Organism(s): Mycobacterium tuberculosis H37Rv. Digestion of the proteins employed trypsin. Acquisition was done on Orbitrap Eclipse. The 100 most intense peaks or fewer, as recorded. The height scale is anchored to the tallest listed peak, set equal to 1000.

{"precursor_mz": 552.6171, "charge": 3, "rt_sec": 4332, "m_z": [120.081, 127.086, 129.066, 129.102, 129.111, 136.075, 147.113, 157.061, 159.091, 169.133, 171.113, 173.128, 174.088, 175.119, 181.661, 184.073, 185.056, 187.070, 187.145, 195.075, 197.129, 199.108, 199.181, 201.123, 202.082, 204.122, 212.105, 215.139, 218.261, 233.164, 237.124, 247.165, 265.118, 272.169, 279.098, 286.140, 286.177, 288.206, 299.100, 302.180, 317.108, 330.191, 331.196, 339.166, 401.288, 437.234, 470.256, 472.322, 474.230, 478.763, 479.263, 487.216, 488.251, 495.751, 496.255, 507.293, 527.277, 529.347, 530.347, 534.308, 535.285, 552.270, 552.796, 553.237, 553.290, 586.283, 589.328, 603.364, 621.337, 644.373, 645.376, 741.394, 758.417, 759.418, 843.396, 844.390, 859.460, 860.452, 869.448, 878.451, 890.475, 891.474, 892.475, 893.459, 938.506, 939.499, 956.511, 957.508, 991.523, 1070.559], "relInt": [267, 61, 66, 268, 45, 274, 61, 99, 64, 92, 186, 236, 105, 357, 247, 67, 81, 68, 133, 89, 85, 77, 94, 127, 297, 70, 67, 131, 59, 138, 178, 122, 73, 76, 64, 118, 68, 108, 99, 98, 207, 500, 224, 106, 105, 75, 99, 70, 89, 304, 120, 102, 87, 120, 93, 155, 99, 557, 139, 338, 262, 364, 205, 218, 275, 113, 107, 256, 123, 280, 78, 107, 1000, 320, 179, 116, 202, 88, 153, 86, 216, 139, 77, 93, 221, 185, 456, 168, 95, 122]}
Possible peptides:
1. NSDLGVNPTNDGALIR, 0.99
Molecular formula: C68H114N22O26; Calculated monoisotopic mass: 1654.8275 Da; Error: +1.2 ppm; Share of listed intensity explained: 44%; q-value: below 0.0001; Source protein: Ribosome-recycling factor (frr, P9WGY1); Neutral mass: 1654.829 Da; Residues whose order the peaks leave open: N1-S2, L4-G5
Fragment assignments: int GA at 129.066, int LG at 171.113, a2 at 174.088, y1 at 175.119, b2-18 at 184.073, b2-17 at 185.056, int PT at 199.108, b2 at 202.082, int NP at 212.105, int DLG at 286.140, y2 at 288.206, b3-18 at 299.100, b3 at 317.108, y3 at 401.288, y9-17(2+) at 470.256, y4 at 472.322, y9(2+) at 478.763, y9(2+) isotope at 479.263, b5 at 487.216, y10-17(2+) at 527.277, y5 at 529.347, y5 isotope at 530.347, b6 at 586.283, y6 at 644.373, y6 isotope at 645.376, y7-17 at 741.394, y7 at 758.417, y7 isotope at 759.418, y8 at 859.460, y9-18 at 938.506, y9 at 956.511, y9 isotope at 957.508, y10 at 1070.559